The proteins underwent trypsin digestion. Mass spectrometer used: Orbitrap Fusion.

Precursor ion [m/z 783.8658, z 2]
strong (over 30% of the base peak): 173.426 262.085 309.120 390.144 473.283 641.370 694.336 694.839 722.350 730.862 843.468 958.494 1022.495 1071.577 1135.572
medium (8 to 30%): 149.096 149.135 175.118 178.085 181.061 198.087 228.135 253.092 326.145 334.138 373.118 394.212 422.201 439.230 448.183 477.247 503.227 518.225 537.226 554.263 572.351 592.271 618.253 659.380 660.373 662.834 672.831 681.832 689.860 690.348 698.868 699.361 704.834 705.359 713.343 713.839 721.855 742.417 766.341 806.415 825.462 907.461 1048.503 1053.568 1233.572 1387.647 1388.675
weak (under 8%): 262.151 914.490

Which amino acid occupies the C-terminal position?
Residue: arginine (R).

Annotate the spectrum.
- y1 +R, 175.118
- y4 +NAI, 473.283
- y5 +V, 572.351
- y6 +S, 659.380
- y7 +M[+15.9949], 806.415
- y8 +T, 907.461
- y9 +D, 1022.495
- y10 +I, 1135.572
- y6-H2O, 641.370
- y7-CH4SO, 742.417
- y8-CH4SO, 843.468
- y9-CH4SO, 958.494
- y10-CH4SO, 1071.577

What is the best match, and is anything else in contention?
[+42.0106]-M[+15.9949]NQIDTM[+15.9949]SVNAIR
Match confidence: 0.99